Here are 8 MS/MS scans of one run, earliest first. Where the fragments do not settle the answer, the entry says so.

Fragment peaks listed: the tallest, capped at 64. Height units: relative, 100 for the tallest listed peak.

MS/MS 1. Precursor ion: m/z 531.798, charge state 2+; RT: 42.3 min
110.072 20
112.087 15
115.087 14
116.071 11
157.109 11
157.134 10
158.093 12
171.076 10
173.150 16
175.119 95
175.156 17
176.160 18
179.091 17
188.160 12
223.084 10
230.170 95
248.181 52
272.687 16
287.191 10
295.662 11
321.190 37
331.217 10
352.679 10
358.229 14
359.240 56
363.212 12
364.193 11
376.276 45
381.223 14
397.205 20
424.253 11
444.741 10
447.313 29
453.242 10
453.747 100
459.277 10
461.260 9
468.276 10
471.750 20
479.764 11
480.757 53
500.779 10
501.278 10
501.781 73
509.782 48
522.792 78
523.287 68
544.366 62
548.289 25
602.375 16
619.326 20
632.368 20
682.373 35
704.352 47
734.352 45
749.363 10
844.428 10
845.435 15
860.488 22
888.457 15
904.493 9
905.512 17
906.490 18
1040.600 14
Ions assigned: y1 (175.119); y3 (359.240); b1 (331.217); b2 (468.276); b4 (704.352); b4++ (352.679); b6++ (444.741); y1-H2O (157.109); y1-NH3 (158.093); precursor-H2O++ (522.792); precursor-NH3++ (523.287); imm H (110.072); imm R-NH3 (112.087); intact tag (230.170)
Candidate: [TMT6plex]-THVDALR plus a sodium ion in place of a proton (+21.982 Da), site not determined [90%]

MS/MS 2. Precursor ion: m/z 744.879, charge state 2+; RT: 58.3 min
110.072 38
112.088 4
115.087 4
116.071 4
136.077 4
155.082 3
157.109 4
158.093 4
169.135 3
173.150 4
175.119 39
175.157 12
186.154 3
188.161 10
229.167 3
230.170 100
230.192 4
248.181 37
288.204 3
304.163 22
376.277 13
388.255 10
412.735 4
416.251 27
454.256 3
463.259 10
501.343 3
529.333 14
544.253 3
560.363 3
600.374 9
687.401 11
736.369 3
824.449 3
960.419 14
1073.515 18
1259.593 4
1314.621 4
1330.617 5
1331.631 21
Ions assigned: y1 (175.119); y2 (304.163); y8 (960.419); y9 (1073.515); b1 (416.251); b2 (529.333); b3 (600.374); b4 (687.401); b5 (824.449); b5++ (412.735); b6++ (463.259); b9 (1314.621); y1-H2O (157.109); y1-NH3 (158.093); b6-H2O++ (454.256); a1 (388.255); a2 (501.343); precursor-NH3++ (736.369); imm H (110.072); imm R-NH3 (112.088); intact tag (230.170)
Candidate: [TMT6plex]-WIASHTMEER [99%]
Share of listed intensity explained: 71% | Residues whose order the peaks leave open: M7-E8

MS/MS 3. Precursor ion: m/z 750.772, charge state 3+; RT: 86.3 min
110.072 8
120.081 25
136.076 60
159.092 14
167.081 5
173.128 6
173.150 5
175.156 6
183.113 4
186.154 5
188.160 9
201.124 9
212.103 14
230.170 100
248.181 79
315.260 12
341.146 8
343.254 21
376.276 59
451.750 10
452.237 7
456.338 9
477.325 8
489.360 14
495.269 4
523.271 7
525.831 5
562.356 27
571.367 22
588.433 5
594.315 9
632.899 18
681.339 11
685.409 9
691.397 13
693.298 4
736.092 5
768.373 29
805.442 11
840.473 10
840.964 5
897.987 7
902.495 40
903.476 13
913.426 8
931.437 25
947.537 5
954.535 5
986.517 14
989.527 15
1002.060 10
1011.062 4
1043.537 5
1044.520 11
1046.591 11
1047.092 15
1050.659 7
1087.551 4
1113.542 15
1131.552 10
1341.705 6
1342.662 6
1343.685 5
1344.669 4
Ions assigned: y1 (376.276); y10++ (840.473); y11++ (897.987); y12++ (954.535); b1 (343.254); b2 (456.338); b3 (571.367); b7-NH3 (1043.537); a1 (315.260); intact tag (230.170)
Candidate: [TMT6plex]-ILN[Deamidated]C[Carbamidomethyl]DTITQVK[TMT6plex]EK[TMT6plex] [45%]

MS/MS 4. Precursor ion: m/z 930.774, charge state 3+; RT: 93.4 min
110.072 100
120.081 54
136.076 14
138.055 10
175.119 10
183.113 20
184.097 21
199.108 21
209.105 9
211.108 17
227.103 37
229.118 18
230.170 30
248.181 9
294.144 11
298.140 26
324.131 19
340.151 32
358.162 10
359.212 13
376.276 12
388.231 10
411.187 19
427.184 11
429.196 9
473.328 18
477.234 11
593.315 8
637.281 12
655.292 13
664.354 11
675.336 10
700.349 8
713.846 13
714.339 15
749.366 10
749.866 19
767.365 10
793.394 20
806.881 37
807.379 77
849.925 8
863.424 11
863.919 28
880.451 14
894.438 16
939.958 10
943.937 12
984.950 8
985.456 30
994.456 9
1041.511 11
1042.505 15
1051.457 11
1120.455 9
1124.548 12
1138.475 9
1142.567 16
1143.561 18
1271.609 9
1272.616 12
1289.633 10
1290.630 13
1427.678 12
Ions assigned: y1 (175.119); y3 (388.231); y6 (767.365); y7 (880.451); y12++ (713.846); b2 (477.234); b4 (675.336); b8 (1138.475); y6-H2O (749.366); y7-NH3 (863.424); b8-H2O (1120.455); imm F (120.081); imm Y (136.076); intact tag (230.170)
Candidate: [TMT6plex]-SC[Carbamidomethyl]PTC[Carbamidomethyl]TDSLLNGDFIITYDVNR [85%]
Share of listed intensity explained: 19% | Residues whose order the peaks leave open: S1-C2, P3-T4, C5-S8, N11-I15, T17-D19, V20-N21

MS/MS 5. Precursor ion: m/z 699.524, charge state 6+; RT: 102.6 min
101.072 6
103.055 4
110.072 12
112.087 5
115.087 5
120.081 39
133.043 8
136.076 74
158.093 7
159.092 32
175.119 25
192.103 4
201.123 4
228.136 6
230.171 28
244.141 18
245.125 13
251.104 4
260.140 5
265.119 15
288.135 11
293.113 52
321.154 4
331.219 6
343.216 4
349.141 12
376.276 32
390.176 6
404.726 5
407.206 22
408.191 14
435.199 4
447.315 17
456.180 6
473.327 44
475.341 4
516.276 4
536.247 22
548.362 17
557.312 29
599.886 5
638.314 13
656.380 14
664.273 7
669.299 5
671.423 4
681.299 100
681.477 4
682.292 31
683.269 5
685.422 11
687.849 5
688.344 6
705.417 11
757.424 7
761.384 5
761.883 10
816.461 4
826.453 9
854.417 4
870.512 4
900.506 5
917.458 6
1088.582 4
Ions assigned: y1 (376.276); y2 (447.315); y3 (548.362); y4 (685.422); y4++ (343.216); y5 (816.461); y9++ (638.314); y10++ (687.849); y11++ (761.384); y12++ (854.417); b1 (331.219); b3 (557.312); b4 (656.380); b5 (757.424); b6 (917.458); imm Q (101.072); imm H (110.072); imm F (120.081); imm C(cam) (133.043); imm W (159.092); intact tag (230.171); y10++ iso1 (688.344); y11++ iso1 (761.883)
Candidate: [TMT6plex]-TPEVTC[Carbamidomethyl]LVVDLGPDDSNVQITWFVDNTEMHTAK[TMT6plex] picked at isotope +2 [80%]; [TMT6plex]-TPEVTC[Carbamidomethyl]LVVDLGPDDSDVQITWFVDNTEMHTAK[TMT6plex] picked at isotope +1 [5%]
More than one peptide fits the precursor and some of the fragments.

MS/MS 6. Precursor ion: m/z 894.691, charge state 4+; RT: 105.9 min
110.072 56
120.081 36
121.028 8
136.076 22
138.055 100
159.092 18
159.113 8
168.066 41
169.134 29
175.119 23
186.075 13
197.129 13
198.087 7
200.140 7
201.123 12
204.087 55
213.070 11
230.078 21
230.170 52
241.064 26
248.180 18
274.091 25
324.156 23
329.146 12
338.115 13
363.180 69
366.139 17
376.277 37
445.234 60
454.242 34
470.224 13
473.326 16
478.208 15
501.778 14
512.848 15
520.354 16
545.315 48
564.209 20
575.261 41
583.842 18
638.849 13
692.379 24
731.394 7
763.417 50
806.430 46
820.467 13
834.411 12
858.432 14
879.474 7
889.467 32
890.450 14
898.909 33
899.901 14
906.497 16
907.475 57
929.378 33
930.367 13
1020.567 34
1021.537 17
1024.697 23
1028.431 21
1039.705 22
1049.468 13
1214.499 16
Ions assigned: y1 (175.119); b3 (545.315); b4 (692.379); b5 (806.430); b6 (907.475); b7 (1020.567); b6-H2O (889.467); b6-NH3 (890.450); internal VDN (329.146); internal PVTGD (470.224); imm H (110.072); imm F (120.081); imm W (159.092); intact tag (230.170)
Candidate: [TMT6plex]-SLDFNTLVDNISVDPVTGDLWVGC[Carbamidomethyl]HPNGM[Oxidation]R picked at isotope +2 [30%]; [TMT6plex]-SLDFNTLVDNISVDPVTGDLWVGC[Carbamidomethyl]H[Oxidation]PNGMR picked at isotope +2 [10%]; [TMT6plex]-SLDFNTLVDNISVDPVTGDLWVGC[Carbamidomethyl]HPN[Deamidated]GM[Oxidation]R picked at isotope +1 [5%]; [TMT6plex]-SLDFNTLVDNISVDPVTGDLWVGC[Carbamidomethyl]HP[Oxidation]NGMR picked at isotope +2 [5%]

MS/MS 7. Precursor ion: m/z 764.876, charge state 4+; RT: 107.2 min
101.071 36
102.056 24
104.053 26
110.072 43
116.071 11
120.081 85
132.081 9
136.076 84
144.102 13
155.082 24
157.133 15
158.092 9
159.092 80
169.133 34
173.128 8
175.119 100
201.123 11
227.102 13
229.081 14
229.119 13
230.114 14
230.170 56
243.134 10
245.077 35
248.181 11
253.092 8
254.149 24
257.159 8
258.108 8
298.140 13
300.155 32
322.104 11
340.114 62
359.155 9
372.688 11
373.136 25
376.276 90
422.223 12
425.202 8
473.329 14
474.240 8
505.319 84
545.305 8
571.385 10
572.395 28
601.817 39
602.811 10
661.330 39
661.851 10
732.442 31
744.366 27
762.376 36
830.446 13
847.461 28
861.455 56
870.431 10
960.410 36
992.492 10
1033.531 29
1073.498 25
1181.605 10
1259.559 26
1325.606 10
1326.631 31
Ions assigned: y1 (175.119); y8 (960.410); y9 (1073.498); y10 (1259.559); b4 (661.330); b5 (762.376); b6 (861.455); b7 (992.492); y1-NH3 (158.092); b5-H2O (744.366); internal ALD (300.155); imm Q (101.071); imm E (102.056); imm M (104.053); imm H (110.072); imm Y (136.076); imm W (159.092); intact tag (230.170)
Candidate: [TMT6plex]-STQDTVMALDALSAYWIASHTMEER picked at isotope +1 [90%]
Share of listed intensity explained: 43% | Residues whose order the peaks leave open: S1-D4, A8-Y15, A18-E24

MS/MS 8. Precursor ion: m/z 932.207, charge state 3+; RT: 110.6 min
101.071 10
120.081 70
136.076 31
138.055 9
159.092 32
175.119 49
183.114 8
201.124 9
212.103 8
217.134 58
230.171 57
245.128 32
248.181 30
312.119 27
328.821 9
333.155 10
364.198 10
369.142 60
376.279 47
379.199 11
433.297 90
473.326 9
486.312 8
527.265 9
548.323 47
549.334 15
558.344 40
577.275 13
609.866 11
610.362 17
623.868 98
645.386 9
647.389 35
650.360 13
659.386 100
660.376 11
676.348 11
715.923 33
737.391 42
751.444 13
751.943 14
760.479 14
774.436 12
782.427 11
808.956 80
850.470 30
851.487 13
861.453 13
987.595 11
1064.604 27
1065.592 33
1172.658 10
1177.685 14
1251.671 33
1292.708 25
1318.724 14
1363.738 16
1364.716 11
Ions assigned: y1 (175.119); y6 (650.360); y7 (737.391); y8 (850.470); y10 (1064.604); y11 (1177.685); y12 (1292.708); y13 (1363.738); y15++ (774.436); b5++ (486.312); b7++ (558.344); b8++ (623.868); b9++ (659.386); b10++ (715.923); b11++ (751.444); b12++ (808.956); b7-H2O++ (549.334); internal LS-H2O (183.114); internal LS (201.124); imm F (120.081); intact tag (230.171); b11++ iso1 (751.943)
Candidate: [TMT6plex]-DK[TMT6plex]VGLSGMAIADITLLSGFSALR picked at isotope +1 [99%]
Share of listed intensity explained: 49% | Residues whose order the peaks leave open: D1-L5, S6-G7, T14-L15, G18-L22

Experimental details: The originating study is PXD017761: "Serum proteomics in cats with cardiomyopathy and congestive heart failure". The biological material was derived from Felis catus. Experimental condition: material: serum. Proteolysis: trypsin. Acquired on Q Exactive.